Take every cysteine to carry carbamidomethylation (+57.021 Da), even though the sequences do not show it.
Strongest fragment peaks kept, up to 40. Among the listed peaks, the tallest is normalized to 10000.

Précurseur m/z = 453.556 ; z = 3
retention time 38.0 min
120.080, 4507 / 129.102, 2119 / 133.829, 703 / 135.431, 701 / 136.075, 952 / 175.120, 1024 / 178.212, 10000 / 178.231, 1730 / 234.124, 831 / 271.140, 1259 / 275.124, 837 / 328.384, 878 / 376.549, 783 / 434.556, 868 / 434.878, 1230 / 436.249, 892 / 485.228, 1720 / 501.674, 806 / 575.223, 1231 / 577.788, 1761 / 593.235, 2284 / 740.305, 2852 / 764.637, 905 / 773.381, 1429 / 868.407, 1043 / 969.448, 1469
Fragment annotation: [(175.120, "y1+ +R"), (593.235, "y4+ +EEC"), (740.305, "y5+ +F"), (868.407, "y6+ +K"), (969.448, "y7+ +T"), (485.228, "y7++"), (575.223, "y4-H2O+"), (120.080, "immonium F")]
Proposed peptides:
1) FK(+114.04)TKFEECR (99%)
Chemical formula: C59H91N17O18S; Theoretical neutral mass: 1357.6449 Da; Matched intensity: 36%; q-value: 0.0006; From protein: Ran-specific GTPase-activating protein (RANBP1, P43487); Location: 151-159; Precursor neutral mass: 1357.646 Da

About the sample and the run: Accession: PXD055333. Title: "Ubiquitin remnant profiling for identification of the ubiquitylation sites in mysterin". Sample organism: Homo sapiens. Experimental condition: strain: HEK293T; material: cells; genotype: mysterin RING finger and RZ finger mutant (H4014N/H4509A) overexpression; extract: K-ε-GG ubiquitin remnant peptide enrichment. Cleavage enzyme: trypsin. Fragmentation by HCD; spectra measured on Orbitrap Fusion Lumos.